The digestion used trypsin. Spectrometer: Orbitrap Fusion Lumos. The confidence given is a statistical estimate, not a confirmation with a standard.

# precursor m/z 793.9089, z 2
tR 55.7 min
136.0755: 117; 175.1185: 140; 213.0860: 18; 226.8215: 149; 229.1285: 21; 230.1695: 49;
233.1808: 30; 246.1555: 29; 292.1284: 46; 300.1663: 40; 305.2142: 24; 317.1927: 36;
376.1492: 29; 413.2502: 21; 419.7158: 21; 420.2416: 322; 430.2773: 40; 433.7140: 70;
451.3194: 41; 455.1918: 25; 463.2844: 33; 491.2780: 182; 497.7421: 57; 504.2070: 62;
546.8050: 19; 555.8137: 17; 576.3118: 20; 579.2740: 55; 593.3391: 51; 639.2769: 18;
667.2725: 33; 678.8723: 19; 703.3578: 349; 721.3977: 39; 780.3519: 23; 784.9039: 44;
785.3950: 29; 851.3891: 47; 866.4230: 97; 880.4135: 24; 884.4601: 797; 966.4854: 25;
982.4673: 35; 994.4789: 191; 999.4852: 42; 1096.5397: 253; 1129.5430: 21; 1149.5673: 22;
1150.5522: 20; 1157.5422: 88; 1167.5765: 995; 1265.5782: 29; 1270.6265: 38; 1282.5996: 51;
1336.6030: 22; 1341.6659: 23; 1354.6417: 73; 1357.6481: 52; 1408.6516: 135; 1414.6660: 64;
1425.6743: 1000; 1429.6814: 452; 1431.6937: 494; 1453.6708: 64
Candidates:
1. (tmtpro)-DAPDYQYLAAR (confidence 0.99)
Molecular formula: C65[13C]7H108N16[15N]2O22
Precursor mass error: -1.8 ppm
Matched intensity: 59%
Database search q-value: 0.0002
Precursor neutral mass: 1585.803 Da
Order not shown by the fragments: none
Assignments:
136.0755: 117 <immonium Y>; 175.1185: 140 <y1>; 213.0860: 18 <internal PD>; 226.8215: 149 <?>; 229.1285: 21 <y2-17>; 230.1695: 49 <?>;
233.1808: 30 <?>; 246.1555: 29 <y2>; 292.1284: 46 <internal YQ>; 300.1663: 40 <y3-17>; 305.2142: 24 <whole tag>; 317.1927: 36 <y3>;
376.1492: 29 <internal PDY>; 413.2502: 21 <y4-17>; 419.7158: 21 <?>; 420.2416: 322 <b1>; 430.2773: 40 <y4>; 433.7140: 70 <?>;
451.3194: 41 <?>; 455.1918: 25 <internal YQY>; 463.2844: 33 <a2>; 491.2780: 182 <b2>; 497.7421: 57 <?>; 504.2070: 62 <internal PDYQ>;
546.8050: 19 <?>; 555.8137: 17 <?>; 576.3118: 20 <y5-17>; 579.2740: 55 <?>; 593.3391: 51 <y5>; 639.2769: 18 <?>;
667.2725: 33 <internal PDYQY>; 678.8723: 19 <?>; 703.3578: 349 <b4>; 721.3977: 39 <y6>; 780.3519: 23 <internal PDYQYL>; 784.9039: 44 <prec-18^2>;
785.3950: 29 <prec-17^2>; 851.3891: 47 <?>; 866.4230: 97 <b5>; 880.4135: 24 <?>; 884.4601: 797 <y7>; 966.4854: 25 <a6>;
982.4673: 35 <y8-17>; 994.4789: 191 <b6>; 999.4852: 42 <y8>; 1096.5397: 253 <y9>; 1129.5430: 21 <a7>; 1149.5673: 22 <y10-18>;
1150.5522: 20 <y10-17>; 1157.5422: 88 <b7>; 1167.5765: 995 <y10>; 1265.5782: 29 <?>; 1270.6265: 38 <b8>; 1282.5996: 51 <?>;
1336.6030: 22 <?>; 1341.6659: 23 <b9>; 1354.6417: 73 <?>; 1357.6481: 52 <?>; 1408.6516: 135 <?>; 1414.6660: 64 <?>;
1425.6743: 1000 <?>; 1429.6814: 452 <?>; 1431.6937: 494 <?>; 1453.6708: 64 <?>